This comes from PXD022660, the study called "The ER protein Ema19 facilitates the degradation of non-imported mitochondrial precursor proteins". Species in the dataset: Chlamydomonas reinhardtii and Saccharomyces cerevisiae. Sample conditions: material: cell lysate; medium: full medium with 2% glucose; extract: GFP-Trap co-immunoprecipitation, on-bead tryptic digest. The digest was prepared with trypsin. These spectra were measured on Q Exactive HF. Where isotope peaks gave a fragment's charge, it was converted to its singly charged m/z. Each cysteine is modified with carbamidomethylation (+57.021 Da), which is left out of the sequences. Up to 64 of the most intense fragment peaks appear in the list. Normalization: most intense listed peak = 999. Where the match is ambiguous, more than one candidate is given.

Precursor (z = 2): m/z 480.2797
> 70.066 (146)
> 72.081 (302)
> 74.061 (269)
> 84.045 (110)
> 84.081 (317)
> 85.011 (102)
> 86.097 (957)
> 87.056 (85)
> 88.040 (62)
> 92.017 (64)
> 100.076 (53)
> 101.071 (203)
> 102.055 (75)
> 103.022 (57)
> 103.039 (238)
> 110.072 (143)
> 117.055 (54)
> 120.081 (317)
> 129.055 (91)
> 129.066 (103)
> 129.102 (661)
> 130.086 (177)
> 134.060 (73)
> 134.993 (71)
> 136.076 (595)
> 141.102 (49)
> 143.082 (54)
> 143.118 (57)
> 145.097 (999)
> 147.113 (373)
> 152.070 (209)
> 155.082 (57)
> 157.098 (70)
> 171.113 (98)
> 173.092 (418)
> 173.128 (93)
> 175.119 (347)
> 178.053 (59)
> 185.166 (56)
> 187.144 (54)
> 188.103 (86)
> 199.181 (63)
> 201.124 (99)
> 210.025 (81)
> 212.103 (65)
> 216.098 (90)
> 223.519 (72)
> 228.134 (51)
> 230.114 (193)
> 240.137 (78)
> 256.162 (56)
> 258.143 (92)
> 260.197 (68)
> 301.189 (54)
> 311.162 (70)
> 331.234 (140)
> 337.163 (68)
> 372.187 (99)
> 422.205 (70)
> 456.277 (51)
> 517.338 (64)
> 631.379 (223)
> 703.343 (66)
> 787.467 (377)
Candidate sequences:
1. TAGELLSLR (80%)
Measured neutral mass: 958.545 Da
Matched peaks: {"y1": 175.119, "y7": 787.467, "b2": 173.092, "b3": 230.114, "b2-H2O": 155.082, "b3-H2O": 212.103, "a1": 74.061, "a2": 145.097, "imm. E-H2O": 84.045, "imm. L/I": 86.097, "imm. E": 102.055}